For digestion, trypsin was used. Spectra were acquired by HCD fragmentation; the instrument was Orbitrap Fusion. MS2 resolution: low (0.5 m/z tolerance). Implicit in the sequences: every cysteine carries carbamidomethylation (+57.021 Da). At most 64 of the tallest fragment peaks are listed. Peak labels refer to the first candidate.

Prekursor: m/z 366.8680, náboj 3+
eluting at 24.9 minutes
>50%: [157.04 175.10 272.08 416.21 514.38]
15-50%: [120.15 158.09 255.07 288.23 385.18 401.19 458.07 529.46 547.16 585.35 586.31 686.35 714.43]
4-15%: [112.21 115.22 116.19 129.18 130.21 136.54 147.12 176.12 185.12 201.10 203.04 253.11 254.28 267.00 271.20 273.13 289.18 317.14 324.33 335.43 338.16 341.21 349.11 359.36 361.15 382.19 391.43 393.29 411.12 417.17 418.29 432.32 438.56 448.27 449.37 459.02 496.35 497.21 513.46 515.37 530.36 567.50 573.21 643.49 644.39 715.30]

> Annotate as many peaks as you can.
175.10 [y1 +R] | 272.08 [y2 +P] | 136.54 [y2²⁺] | 385.18 [y3 +I] | 458.07 [y7²⁺] | 185.12 [b2 +AL] | 341.21 [b3 +R] | 585.35 [b5 +ED] | 714.43 [b6 +E] | 255.07 [y2-NH3] | 157.04 [a2 or y1-H2O] | 514.38 [y4 or y8²⁺] | 586.31 [b5+i] | 715.30 [b6+i]

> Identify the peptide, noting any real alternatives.
ALREDEIPR, probability 0.99